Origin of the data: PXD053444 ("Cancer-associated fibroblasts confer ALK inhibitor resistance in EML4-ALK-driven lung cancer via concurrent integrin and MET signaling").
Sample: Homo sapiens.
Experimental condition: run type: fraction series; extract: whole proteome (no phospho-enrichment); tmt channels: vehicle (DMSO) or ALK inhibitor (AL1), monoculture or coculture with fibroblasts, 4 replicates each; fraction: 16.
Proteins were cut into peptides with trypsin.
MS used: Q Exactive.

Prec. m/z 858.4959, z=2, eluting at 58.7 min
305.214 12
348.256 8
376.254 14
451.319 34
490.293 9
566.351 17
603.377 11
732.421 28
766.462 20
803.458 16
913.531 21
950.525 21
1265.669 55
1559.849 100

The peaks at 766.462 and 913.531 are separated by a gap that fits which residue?
Observed 147.069, residue mass 147.068, matched to phenylalanine (F).

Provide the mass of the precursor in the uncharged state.
It is 1714.977 Da, since (m/z − 1.00728) × 2 gives that value.

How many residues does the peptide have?
Residue count: 10.

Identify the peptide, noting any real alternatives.
[+304.2071]-ANLEAFTVDK[+304.2071]
Posterior probability: 99%
Alternative assignments: -

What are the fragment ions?
mz,ion
1265.669,b9
451.319,y1
732.421,b4
913.531,y5
950.525,b6
766.462,y4
566.351,y2
803.458,b5
376.254,b1
305.214,whole tag
603.377,b3
490.293,b2
348.256,a1